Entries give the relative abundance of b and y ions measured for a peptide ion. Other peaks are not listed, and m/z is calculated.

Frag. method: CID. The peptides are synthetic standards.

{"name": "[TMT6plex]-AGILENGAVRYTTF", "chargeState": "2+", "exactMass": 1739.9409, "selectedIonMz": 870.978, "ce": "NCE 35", "MZ": [267.134, 301.207, 358.229, 471.313, 584.397, 605.859, 687.346, 713.440, 720.878, 737.914, 786.414, 788.438, 827.482, 884.504, 914.473, 955.541, 1028.516, 1054.609, 1157.559, 1210.711, 1270.643, 1373.774, 1383.727, 1440.748, 1474.822], "intensity": [2, 21, 39, 66, 55, 73, 50, 89, 4, 41, 18, 89, 41, 18, 27, 55, 100, 52, 55, 5, 84, 4, 11, 52, 2], "annotation": ["y2", "b1", "b2", "b3", "b4", "b10(2+)", "y5", "b5", "y13(2+)", "b12(2+)", "y6", "b13(2+)", "b6", "b7", "y8", "b8", "y9", "b9", "y10", "b10", "y11", "b11", "y12", "y13", "b12"]}

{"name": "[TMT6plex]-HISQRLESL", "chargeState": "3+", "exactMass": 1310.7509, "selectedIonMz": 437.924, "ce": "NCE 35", "MZ": [132.102, 184.118, 219.134, 240.660, 284.176, 348.177, 367.229, 373.214, 416.730, 426.256, 473.272, 480.313, 482.798, 547.319, 567.345, 590.835, 617.362, 745.420, 832.452], "intensity": [5, 2, 15, 4, 20, 2, 35, 2, 8, 20, 4, 7, 6, 90, 2, 100, 4, 11, 12], "annotation": ["y1", "b1(2+)", "y2", "b2(2+)", "b3(2+)", "y3", "b1", "y6(2+)", "y7(2+)", "b5(2+)", "y8(2+)", "b2", "b6(2+)", "b7(2+)", "b3", "b8(2+)", "y5", "y6", "y7"]}

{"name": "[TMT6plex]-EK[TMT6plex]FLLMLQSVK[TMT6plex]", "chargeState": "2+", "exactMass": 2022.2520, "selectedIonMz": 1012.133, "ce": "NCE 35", "MZ": [359.213, 376.276, 475.344, 524.325, 545.357, 562.376, 610.878, 654.402, 667.420, 690.435, 716.471, 731.449, 774.965, 803.519, 824.499, 833.031, 863.539, 934.559, 976.623, 1047.643, 1089.707, 1160.727, 1220.748, 1307.796, 1333.832, 1461.890, 1548.922, 1647.991, 1665.054], "intensity": [7, 53, 21, 3, 11, 42, 20, 1, 15, 24, 29, 26, 11, 40, 7, 47, 35, 100, 54, 35, 56, 23, 53, 28, 38, 37, 17, 12, 9], "annotation": ["b1", "y1", "y2", "y7(2+)", "b5(2+)", "y3", "b6(2+)", "y9(2+)", "b7(2+)", "y4", "b2", "b8(2+)", "b9(2+)", "y5", "b10(2+)", "y10(2+)", "b3", "y6", "b4", "y7", "b5", "y8", "b6", "y9", "b7", "b8", "b9", "b10", "y10"]}

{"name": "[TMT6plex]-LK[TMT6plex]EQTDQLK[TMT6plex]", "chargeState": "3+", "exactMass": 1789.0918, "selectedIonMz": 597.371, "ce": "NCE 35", "MZ": [343.254, 350.760, 376.276, 415.281, 479.310, 481.279, 489.360, 529.834, 545.801, 587.348, 617.418, 651.377, 700.512, 707.919, 724.430, 732.445, 829.555, 833.493, 961.552, 1090.594, 1173.688], "intensity": [2, 4, 17, 16, 13, 1, 16, 10, 5, 100, 28, 21, 3, 11, 6, 8, 1, 5, 3, 1, 1], "annotation": ["b1", "b2(2+)", "y1", "b3(2+)", "b4(2+)", "y6(2+)", "y2", "b5(2+)", "y7(2+)", "b6(2+)", "y3", "b7(2+)", "b2", "b8(2+)", "y8(2+)", "y4", "b3", "y5", "y6", "y7", "b6"]}

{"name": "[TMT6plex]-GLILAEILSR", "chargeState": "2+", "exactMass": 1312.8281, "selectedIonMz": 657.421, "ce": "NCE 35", "MZ": [262.151, 287.192, 375.235, 400.276, 401.245, 488.319, 513.360, 514.329, 617.362, 626.444, 688.399, 697.481, 801.483, 826.524, 914.567, 939.608, 1027.651, 1052.692, 1139.724], "intensity": [3, 17, 4, 34, 4, 68, 40, 7, 7, 36, 22, 28, 38, 100, 32, 39, 10, 18, 11], "annotation": ["y2", "b1", "y3", "b2", "y7(2+)", "y4", "b3", "y9(2+)", "y5", "b4", "y6", "b5", "y7", "b6", "y8", "b7", "y9", "b8", "b9"]}